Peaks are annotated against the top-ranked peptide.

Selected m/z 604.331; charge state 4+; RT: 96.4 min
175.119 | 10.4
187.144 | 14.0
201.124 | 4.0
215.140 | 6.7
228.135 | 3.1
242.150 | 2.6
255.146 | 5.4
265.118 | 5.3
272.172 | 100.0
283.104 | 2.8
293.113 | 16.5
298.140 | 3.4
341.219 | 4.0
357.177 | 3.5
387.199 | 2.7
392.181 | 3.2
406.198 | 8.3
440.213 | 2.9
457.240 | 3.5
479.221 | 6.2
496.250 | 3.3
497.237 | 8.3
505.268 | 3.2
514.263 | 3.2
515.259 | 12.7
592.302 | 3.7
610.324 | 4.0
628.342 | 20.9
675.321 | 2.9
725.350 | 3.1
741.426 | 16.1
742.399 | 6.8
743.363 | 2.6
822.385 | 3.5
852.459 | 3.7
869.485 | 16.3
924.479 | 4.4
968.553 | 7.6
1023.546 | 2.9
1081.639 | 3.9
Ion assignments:
- y1, 175.119
- a2, 187.144
- LS internal, 201.124
- b2, 215.140
- VQ internal, 228.135
- QL internal, 242.150
- y2-NH3, 255.146
- YE-CO internal, 265.118
- y2, 272.172
- YE internal, 293.113
- LVQ internal, 341.219
- IQD internal, 357.177
- y3, 387.199
- VYE internal, 392.181
- YEL internal, 406.198
- b5-NH3, 440.213
- b5, 457.240
- b6-H2O, 496.250
- b6-NH3, 497.237
- VYEL internal, 505.268
- b6, 514.263
- y4, 515.259
- b7-NH3, 610.324
- y5, 628.342
- b8-NH3, 725.350
- y6, 741.426
- y7-NH3, 852.459
- y7, 869.485
- b10-H2O, 924.479
- y8, 968.553
- b11-H2O, 1023.546
- y9, 1081.639
Proposed sequence: TLGNAGIDLSVYELVQLIQDPR [50%]; else TLGNAGIDLSVYELVQIIQDPR [50%]
These differ only by I and L, which have the same mass.

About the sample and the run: Digestion of the proteins employed trypsin. Which fragmentation method? HCD.